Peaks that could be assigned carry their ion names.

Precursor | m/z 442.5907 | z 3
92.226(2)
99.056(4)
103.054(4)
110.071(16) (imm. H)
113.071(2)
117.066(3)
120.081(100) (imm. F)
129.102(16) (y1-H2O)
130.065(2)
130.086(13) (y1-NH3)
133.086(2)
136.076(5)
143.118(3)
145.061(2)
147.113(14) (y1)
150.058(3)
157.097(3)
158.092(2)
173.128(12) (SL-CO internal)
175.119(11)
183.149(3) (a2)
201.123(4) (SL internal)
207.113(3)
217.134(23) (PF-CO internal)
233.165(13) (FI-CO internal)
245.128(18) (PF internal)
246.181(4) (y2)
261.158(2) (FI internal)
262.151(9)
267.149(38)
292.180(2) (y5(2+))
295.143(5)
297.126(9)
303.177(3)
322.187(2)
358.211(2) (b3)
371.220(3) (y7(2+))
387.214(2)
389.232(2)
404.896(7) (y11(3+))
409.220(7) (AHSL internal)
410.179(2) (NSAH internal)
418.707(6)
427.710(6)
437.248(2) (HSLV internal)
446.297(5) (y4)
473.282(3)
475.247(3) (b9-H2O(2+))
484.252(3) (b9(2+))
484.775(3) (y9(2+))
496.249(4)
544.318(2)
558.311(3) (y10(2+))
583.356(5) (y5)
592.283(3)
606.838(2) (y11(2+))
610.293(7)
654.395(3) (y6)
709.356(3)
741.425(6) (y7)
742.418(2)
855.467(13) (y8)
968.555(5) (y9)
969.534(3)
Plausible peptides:
1. IPFINSAHSLVK: 99%
PTMs: none
Molecular formula: C62H100N16O16
Theoretical neutral mass: 1324.7503 Da
Explained intensity: 66%
Bond coverage: 11 of 11
Measured neutral mass: 1324.750 Da

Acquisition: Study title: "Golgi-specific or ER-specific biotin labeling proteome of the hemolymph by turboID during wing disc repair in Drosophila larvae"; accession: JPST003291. Sample: Drosophila melanogaster. Larval hemolymph was collected; biotinylated proteins were captured on NeutrAvidin beads, trypsin-digested and desalted on SDB tips. Peptides ran on EASY-nLC 1200 with a C18 nano column and Q Exactive in data-dependent mode, with label-free quantification. Sample conditions: material: larval hemolymph; genotype: fat body Mgat2-V5-TurboID (Golgi-targeted); treatment: wing disc ablation. enzyme=trypsin. Instrument: Q Exactive, HCD.